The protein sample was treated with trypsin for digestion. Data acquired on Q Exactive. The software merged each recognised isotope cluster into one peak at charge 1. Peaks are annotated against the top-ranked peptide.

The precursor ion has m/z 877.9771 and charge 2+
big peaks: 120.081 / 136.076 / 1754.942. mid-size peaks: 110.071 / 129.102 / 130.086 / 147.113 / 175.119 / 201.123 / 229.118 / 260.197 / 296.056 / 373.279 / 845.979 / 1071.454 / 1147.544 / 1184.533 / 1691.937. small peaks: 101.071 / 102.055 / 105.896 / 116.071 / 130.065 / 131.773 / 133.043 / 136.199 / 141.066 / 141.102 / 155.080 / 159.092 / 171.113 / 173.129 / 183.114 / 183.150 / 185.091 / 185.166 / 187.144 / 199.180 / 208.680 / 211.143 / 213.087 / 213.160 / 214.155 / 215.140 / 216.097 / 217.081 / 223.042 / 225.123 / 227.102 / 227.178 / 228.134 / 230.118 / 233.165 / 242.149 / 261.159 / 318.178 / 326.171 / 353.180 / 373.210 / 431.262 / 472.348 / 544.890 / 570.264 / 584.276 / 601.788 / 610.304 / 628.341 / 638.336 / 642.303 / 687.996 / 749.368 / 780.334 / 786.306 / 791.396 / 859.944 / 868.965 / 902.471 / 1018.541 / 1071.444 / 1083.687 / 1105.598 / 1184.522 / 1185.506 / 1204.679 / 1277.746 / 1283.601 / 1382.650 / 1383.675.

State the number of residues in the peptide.
17 residues.

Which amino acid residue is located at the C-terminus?
K = lysine.

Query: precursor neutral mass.
Applying (m/z − 1.00728) × 2 yields 1753.940 Da.

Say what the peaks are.
147.11 (y1 +K); 260.20 (y2 +L); 373.28 (y3 +I); 472.35 (y4 +V); 1083.69 (y10); 1277.75 (y12 +GH); 786.31 (b8); 1071.45 (b11 +VAD); 1184.53 (b12 +L); 1283.60 (b13 +V); 642.30 (b13^2); 1382.65 (b14 +V); 129.10 (y1-18); 130.09 (y1-17); 141.07 (b2-18); 845.98 (precursor-64^2); 868.97 (precursor-18^2); 1754.94 (precursor); 110.07 (imm H)

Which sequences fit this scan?
1. GTM(+15.99)TAGHNVADLVVILK (98%)

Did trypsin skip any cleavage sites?
No missed cleavages.

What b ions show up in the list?
b8, b11, b12, b13 and b14.

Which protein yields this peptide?
Interleukin enhancer-binding factor 2 homolog (ilf2, Q6NZ06), residues 111 to 127.

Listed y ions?
y1, y2, y3, y4, y10 and y12.